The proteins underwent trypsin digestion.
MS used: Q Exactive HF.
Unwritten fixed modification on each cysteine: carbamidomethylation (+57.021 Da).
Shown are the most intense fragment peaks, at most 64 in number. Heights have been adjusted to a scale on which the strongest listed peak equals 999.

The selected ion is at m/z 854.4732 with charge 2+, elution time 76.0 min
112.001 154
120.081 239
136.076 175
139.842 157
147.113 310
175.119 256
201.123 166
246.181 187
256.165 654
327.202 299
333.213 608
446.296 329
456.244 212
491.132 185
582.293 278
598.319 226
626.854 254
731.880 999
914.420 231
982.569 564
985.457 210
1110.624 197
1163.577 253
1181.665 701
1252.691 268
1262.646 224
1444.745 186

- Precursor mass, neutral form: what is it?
  1706.932 Da. Working: subtract the proton mass 1.00728 from the m/z, then multiply by 2.

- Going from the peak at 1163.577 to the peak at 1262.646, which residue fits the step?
  Subtraction gives 99.069, which matches the residue mass of valine (V) (99.068).

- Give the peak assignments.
  147.11 = y1 +K, 246.18 = y2 +V, 333.21 = y3 +S, 446.30 = y4 +L, 982.57 = y9, 1110.62 = y10 +Q, 1181.67 = y11 +A, 1252.69 = y12 +A, 626.85 = y12++, 256.17 = b3 +AAL, 327.20 = b4 +A, 456.24 = b5 +E, 598.32 = b7 +AA, 1163.58 = b12, 582.29 = b12++, 1262.65 = b13 +V, 731.88 = b15++ +LS, 1444.75 = b15-H2O, 201.12 = internal-LS

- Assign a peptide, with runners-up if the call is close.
  - AALAEAAQHTQAVLSVK | 0.99